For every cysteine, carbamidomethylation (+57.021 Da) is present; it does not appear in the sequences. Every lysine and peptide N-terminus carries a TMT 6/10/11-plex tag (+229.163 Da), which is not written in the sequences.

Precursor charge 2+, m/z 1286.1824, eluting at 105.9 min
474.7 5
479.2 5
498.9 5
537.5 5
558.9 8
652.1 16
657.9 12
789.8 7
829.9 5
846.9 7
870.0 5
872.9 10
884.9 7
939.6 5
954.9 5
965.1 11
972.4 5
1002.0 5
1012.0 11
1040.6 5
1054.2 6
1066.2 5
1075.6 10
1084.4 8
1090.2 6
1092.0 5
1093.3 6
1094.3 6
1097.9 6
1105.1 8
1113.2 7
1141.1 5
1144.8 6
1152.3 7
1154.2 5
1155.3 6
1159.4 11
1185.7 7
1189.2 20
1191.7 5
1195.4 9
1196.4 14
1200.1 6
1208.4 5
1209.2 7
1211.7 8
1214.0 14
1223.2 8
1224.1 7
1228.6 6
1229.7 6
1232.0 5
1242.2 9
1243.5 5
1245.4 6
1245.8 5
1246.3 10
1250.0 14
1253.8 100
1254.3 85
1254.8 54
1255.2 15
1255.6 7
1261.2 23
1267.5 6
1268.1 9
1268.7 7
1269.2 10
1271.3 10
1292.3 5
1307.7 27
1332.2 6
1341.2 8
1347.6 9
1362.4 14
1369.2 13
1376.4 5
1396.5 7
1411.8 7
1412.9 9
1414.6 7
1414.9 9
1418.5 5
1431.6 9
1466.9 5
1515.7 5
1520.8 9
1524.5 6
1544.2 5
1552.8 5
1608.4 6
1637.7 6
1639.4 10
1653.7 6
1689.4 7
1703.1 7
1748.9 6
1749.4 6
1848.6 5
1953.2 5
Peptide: no confident match

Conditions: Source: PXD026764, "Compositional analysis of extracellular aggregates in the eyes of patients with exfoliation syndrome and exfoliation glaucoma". Organism: Homo sapiens. Experimental condition: material: lens capsule; fraction: 23% acetonitrile elution step. The protease here was trypsin. Spectra were acquired by CID fragmentation; the instrument was Orbitrap Fusion. MS2 resolution: low (0.5 m/z tolerance).